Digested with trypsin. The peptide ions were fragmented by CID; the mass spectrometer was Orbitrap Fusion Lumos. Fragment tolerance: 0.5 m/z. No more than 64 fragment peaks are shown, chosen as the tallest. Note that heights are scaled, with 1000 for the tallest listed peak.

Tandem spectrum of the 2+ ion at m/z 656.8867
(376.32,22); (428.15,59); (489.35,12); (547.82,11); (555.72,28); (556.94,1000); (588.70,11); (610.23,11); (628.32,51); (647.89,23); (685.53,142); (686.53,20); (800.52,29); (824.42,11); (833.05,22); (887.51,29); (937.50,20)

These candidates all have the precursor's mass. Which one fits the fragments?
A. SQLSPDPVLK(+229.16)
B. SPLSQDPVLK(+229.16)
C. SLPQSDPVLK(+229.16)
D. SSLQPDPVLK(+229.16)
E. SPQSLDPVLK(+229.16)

Choice C (SLPQSDPVLK(+229.16)). Matches (b and y ions) = 8 for A, 8 for B, 10 for C, 8 for D and 8 for E.

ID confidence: firm
Labelled peaks:
376.32: y1
489.35: y2
685.53: y4
800.52: y5
887.51: y6
556.94: y8^2+
628.32: b6
824.42: b8
937.50: b9
647.89: precursor-18^2+
686.53: y4 13C